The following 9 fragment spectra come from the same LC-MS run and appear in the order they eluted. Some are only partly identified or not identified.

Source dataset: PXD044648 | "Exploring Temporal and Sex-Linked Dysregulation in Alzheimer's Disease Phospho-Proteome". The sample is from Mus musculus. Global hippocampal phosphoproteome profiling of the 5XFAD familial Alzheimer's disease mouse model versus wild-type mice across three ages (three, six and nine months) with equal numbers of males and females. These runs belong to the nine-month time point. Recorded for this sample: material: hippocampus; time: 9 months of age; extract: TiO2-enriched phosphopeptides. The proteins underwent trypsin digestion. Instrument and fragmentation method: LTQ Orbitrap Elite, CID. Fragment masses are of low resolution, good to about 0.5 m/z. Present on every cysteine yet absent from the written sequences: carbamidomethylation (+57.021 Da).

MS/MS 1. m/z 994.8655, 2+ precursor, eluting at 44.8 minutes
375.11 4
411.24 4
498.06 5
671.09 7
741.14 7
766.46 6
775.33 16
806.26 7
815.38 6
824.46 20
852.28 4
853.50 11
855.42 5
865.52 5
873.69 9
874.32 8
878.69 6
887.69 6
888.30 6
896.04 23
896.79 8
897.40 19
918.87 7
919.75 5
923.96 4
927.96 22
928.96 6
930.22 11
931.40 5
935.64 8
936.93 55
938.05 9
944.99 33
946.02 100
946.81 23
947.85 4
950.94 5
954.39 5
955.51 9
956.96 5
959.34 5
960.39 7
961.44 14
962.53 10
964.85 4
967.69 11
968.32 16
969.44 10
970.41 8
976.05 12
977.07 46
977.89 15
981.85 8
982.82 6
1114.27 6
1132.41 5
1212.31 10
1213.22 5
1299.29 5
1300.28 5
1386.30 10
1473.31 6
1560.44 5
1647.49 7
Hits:
#1 ELVSSSSSGSDS(ph)DS(ph)EVEK | outside chance, 35%
#2 ELVSSSSS(ph)GSDSDS(ph)EVEK | outside chance, 20%
#3 ELVSSSSSGS(ph)DSDS(ph)EVEK | outside chance, 10%
#4 ELVSSSS(ph)SGSDSDS(ph)EVEK | outside chance, 10%
#5 something else | outside chance, 25%
Neutral mass: 1987.716 Da
Matched peaks for the leading candidate:
y3+: 375.11
y5+: 671.09
y10+: 1212.31
y11+: 1299.29
y12+: 1386.30
y13+: 1473.31
y14+: 1560.44
y15+: 1647.49
y15++: 824.46
y16++: 873.69
y17++: 930.22
y7-H3PO4+: 855.42
y10-H3PO4+: 1114.27
y15-H3PO4++: 775.33
b4-H2O+: 411.24
b5-H2O+: 498.06
p-H3PO4++: 946.02
y10+ M+1: 1213.22
y11+ M+1: 1300.28

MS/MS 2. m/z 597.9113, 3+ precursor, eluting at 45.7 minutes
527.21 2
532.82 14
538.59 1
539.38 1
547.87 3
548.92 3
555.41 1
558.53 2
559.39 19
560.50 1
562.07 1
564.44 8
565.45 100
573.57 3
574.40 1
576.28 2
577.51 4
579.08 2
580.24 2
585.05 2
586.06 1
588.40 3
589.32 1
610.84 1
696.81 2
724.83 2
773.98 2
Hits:
#1 GWRPS(ph)SREDS(ph)VEAR | uncertain, 45%
#2 GWRPSS(ph)REDS(ph)VEAR | uncertain, 40%
#3 something else | outside chance, 15%
Taxon: Mus musculus
Neutral mass: 1790.712 Da
Matched peaks for the leading candidate:
y9++: 564.44
y11++: 696.81
b9++: 576.28
b12-H3PO4++: 724.83
p-H3PO4+++: 565.45

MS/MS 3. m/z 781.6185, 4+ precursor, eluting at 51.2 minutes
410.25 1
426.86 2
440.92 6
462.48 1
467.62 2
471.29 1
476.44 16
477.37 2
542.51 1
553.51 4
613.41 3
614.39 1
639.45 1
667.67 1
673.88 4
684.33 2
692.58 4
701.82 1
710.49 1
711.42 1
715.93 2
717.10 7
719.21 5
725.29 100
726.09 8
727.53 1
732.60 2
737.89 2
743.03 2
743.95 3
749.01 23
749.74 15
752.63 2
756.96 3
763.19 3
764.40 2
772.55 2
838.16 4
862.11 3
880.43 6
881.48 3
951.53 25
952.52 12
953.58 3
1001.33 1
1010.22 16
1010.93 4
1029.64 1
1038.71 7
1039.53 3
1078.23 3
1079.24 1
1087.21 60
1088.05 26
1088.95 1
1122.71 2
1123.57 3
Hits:
#1 KAEAAAAPAVAPGPAQPGHVS(ph)PTPATTS(ph)PGEK | uncertain, 50%
#2 KAEAAAAPAVAPGPAQPGHVS(ph)PT(ph)PATTSPGEK | outside chance, 20%
#3 KAEAAAAPAVAPGPAQPGHVSPT(ph)PATTS(ph)PGEK | outside chance, 10%
#4 KAEAAAAPAVAPGPAQPGHVS(ph)PTPATT(ph)SPGEK | outside chance, 5%
#5 something else | outside chance, 15%
Neutral mass: 3122.445 Da
Matched peaks for the leading candidate:
y16++: 862.11
y19++: 1010.22
y21++: 1087.21
y21+++: 725.29
y22+++: 749.01
b7+: 613.41
b10+: 880.43
b10++: 440.92
b11+: 951.53
b11++: 476.44
b13++: 553.51
b17++: 749.74
b7+ M+1: 614.39
b10+ M+1: 881.48
b11+ M+1: 952.52

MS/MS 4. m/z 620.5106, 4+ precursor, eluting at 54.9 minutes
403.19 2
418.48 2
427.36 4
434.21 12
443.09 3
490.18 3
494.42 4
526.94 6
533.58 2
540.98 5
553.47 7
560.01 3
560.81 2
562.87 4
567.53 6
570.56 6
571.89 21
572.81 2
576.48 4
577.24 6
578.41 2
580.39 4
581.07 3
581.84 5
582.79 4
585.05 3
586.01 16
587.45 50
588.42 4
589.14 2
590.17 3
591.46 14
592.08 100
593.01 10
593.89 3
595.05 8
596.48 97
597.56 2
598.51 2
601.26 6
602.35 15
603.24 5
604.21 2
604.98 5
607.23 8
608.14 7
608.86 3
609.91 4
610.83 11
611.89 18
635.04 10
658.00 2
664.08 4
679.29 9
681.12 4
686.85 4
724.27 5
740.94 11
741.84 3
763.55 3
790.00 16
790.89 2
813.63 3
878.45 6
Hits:
#1 AS(ph)PALGSGHHDGSGDSLEM(ox)SSLDR | uncertain, 55%
#2 ASPALGSGHHDGSGDS(ph)LEM(ox)SSLDR | outside chance, 15%
#3 ASPALGSGHHDGS(ph)GDSLEM(ox)SSLDR | outside chance, 10%
#4 ASPALGS(ph)GHHDGSGDSLEM(ox)SSLDR | outside chance, 10%
Neutral mass: 2478.013 Da
Matched peaks for the leading candidate:
y3+: 403.19
y4+: 490.18
y6+: 724.27
b18+++: 586.01
b14-H3PO4++: 607.23
y18+++ or b19+++: 635.04
p-H3PO4++++: 596.48

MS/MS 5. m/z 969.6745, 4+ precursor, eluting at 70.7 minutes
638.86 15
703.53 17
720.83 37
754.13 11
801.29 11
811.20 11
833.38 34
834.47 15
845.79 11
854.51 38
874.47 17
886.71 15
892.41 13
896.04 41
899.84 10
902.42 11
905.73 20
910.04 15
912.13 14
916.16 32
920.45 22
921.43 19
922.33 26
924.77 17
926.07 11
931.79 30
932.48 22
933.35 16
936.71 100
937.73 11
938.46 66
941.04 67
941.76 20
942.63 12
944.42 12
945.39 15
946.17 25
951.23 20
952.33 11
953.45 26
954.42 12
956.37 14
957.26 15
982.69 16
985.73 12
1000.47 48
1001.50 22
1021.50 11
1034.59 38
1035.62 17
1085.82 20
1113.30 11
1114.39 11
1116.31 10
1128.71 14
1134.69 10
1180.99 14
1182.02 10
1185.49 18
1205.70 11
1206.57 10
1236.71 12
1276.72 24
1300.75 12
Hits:
#1 APSPEPPTEEVAAETNSTPDDLEAQDALS(ph)PETTEEK | probable, 85%
#2 something else | outside chance, 15%
Taxon: Mus musculus
Neutral mass: 3874.669 Da
Matched peaks:
y7+: 833.38
y8+: 1000.47
y18++: 1034.59
y20++: 1128.71
y21++: 1185.49
y23++: 1300.75
b11+: 1134.69
b12+: 1205.70
b13+: 1276.72
b19++: 953.45
y8-H3PO4+: 902.42
b18-H2O++: 896.04
p-H3PO4++++: 945.39
y7+ M+1: 834.47
y8+ M+1: 1001.50
b12+ M+1: 1206.57

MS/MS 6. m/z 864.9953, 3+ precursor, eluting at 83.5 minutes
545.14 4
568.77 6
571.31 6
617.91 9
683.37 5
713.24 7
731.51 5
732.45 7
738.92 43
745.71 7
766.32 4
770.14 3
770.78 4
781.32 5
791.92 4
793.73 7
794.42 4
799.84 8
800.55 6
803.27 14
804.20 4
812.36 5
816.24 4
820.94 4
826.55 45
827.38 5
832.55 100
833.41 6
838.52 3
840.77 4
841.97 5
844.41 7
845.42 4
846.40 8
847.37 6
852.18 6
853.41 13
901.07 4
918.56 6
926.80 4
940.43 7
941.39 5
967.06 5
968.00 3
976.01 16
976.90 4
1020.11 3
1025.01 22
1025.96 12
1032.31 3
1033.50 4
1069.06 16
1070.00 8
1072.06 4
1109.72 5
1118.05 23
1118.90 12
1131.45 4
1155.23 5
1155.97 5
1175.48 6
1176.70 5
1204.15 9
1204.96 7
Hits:
#1 ADGDWDDQEVLDY(ph)FS(ph)DKESAK | favoured, 80%
#2 ADGDWDDQEVLDYFS(ph)DKES(ph)AK | outside chance, 10%
#3 ADGDWDDQEVLDY(ph)FSDKES(ph)AK | outside chance, 5%
Taxon: Mus musculus
Neutral mass: 2591.964 Da
Matched peaks for the leading candidate:
y7+: 844.41
y9++: 617.91
y12++: 781.32
y16++: 1025.01
y17++: 1118.05
y19++: 1204.15
y19+++: 803.27
b5+: 545.14
b9+: 1032.31
b10+: 1131.45
y16-H3PO4++: 976.01
y17-H3PO4++: 1069.06
p-H3PO4+++: 832.55
y7+ M+1: 845.42

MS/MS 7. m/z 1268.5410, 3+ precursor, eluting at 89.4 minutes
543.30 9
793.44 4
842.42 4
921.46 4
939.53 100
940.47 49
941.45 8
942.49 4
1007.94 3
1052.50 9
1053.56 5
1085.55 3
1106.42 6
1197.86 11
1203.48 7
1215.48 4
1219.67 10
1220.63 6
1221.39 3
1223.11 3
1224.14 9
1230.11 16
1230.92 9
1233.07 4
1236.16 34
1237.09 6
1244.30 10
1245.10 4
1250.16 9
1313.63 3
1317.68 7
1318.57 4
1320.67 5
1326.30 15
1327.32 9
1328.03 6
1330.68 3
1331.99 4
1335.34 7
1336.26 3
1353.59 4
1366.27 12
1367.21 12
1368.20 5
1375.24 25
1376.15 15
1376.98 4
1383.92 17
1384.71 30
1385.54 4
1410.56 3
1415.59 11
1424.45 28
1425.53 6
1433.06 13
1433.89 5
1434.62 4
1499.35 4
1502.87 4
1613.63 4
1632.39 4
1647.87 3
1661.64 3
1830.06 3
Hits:
#1 GHDLSPLASDILTNTS(ph)GS(ph)MDEGDDYLPPTTPAVEK | uncertain, 45%
#2 GHDLSPLASDILTNT(ph)SGS(ph)MDEGDDYLPPTTPAVEK | outside chance, 20%
#3 GHDLSPLASDILTNT(ph)S(ph)GSMDEGDDYLPPTTPAVEK | outside chance, 15%
#4 something else | outside chance, 20%
Neutral mass: 3802.601 Da
Matched peaks for the leading candidate:
y5+: 543.30
y8+: 842.42
y9+: 939.53
y10+: 1052.50
y11+: 1215.48
y12+: 1330.68
y14+: 1502.87
y30++: 1647.87
b11+: 1106.42
b12+: 1219.67
b13+: 1320.67
b14+: 1434.62
y9-H2O+: 921.46
y12-NH3+: 1313.63
y23-H3PO4++: 1244.30
b25-H3PO4++: 1328.03
b26-H3PO4++: 1383.92
b26-H2O++ or b26-NH3++: 1424.45
b26++ or b27-H3PO4++: 1433.06
p-H3PO4+++: 1236.16
y9+ M+1: 940.47
y10+ M+1: 1053.56
b12+ M+1: 1220.63

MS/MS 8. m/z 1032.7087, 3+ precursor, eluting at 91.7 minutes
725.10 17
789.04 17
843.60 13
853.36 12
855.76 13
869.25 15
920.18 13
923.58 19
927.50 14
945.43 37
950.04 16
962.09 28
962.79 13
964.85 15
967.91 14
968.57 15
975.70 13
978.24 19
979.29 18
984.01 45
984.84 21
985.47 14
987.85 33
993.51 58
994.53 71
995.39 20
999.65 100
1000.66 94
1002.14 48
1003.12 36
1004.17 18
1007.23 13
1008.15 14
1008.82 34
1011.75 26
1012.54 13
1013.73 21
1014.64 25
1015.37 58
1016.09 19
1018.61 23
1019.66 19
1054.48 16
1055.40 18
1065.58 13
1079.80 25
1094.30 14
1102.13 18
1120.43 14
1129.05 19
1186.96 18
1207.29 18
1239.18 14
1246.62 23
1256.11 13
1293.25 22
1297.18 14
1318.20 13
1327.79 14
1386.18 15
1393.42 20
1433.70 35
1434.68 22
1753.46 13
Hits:
#1 GHLTSLQDAMCETMEGQLSS(ph)DPDS(ph)DPD | favoured, 65%
#2 GHLTSLQDAMCETMEGQLS(ph)SDPDS(ph)DPD | outside chance, 20%
#3 something else | outside chance, 15%
Taxon: Mus musculus
Neutral mass: 3095.104 Da
Matched peaks for the leading candidate:
y6+: 725.10
y8+: 1007.23
y9+: 1094.30
y10+: 1207.29
y15+: 1753.46
b9+: 923.58
b10+: 1054.48
b17++: 945.43
b18++: 1002.14
b20++: 1129.05
b21++: 1186.96
b25++: 1433.70

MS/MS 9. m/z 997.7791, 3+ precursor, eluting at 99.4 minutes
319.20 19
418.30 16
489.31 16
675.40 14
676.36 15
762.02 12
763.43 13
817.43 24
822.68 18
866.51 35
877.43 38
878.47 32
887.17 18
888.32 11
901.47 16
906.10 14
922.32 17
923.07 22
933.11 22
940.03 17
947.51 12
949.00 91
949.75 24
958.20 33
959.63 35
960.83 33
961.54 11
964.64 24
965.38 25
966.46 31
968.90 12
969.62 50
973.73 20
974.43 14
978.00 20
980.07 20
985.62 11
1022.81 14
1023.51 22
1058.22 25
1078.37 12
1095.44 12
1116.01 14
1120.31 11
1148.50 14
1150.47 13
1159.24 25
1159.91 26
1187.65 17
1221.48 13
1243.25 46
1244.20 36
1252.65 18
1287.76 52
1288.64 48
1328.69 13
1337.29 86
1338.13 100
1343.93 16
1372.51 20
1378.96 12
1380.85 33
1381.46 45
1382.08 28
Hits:
#1 LDSPPPS(ph)PITEASEAAEAAEADSWAVSGR | uncertain, 45%
#2 LDS(ph)PPPSPITEASEAAEAAEADSWAVSGR | uncertain, 40%
#3 something else | outside chance, 15%
Taxon: Mus musculus
Neutral mass: 2990.315 Da
Matched peaks for the leading candidate:
y3+: 319.20
y4+: 418.30
y5+: 489.31
y6+: 675.40
y8+: 877.43
y11+: 1148.50
b13+: 1372.51
b16++: 822.68
b17++: 887.17
b18++: 922.32
b19++: 958.20
b20++: 1022.81
b21++: 1058.22
b23++: 1159.24
b25++: 1287.76
b26++: 1337.29
b27++: 1380.85
b7-H3PO4+: 676.36
b9-H2O+: 966.46
b12-H3PO4+: 1187.65
b19-H2O++: 949.00
b20-H3PO4++: 973.73
b24-H2O++: 1243.25
p-H3PO4+++: 965.38